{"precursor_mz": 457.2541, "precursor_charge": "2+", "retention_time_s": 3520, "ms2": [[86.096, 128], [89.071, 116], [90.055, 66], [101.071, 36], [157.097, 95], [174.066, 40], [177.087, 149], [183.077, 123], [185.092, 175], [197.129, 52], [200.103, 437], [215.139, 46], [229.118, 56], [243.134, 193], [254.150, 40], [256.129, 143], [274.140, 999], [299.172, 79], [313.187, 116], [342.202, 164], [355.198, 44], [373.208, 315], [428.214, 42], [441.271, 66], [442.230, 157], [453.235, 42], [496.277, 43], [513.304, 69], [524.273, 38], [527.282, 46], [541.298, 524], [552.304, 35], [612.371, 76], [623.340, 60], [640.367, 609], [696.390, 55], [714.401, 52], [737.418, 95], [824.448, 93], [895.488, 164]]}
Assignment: AQIEVVPSA - confident, 99%
Modified residues: none
Calculated monoisotopic mass: 912.4916 Da
Precursor error: +2.2 ppm
Cleavages seen: 7 of 8
From protein: Large ribosomal subunit protein uL11 (RPL12, P30050)
Protein positions: 69-77
Taxon: Homo sapiens
Fragment assignments:
86.096	Imm-L/I
90.055	y1
101.071	Imm-Q
157.097	int PS-28
177.087	y2
183.077	b2-17
185.092	int PS
197.129	int VP
200.103	b2
215.139	int IE-28
229.118	int EV
243.134	int IE
256.129	y3-18
274.140	y3
313.187	b3
342.202	int IEV
355.198	y4-18
373.208	y4
441.271	int IEVV
442.230	b4
513.304	a5
524.273	b5-17
541.298	b5
612.371	a6
623.340	b6-17
640.367	b6
696.390	y7-18
714.401	y7
737.418	b7
824.448	b8

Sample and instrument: The material is from Homo sapiens. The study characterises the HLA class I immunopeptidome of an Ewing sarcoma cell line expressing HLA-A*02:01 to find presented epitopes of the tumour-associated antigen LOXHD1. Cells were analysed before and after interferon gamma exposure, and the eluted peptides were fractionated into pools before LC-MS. Conditions of this sample: run type: fraction series; strain: SK-N-MC expressing HLA-A*02:01; material: cells; health: Ewing sarcoma; treatment: untreated; extract: HLA class I peptides (bb7.2 immunoprecipitation); fraction: 5. Protease digestion: not performed. Analysis was carried out on Orbitrap Fusion.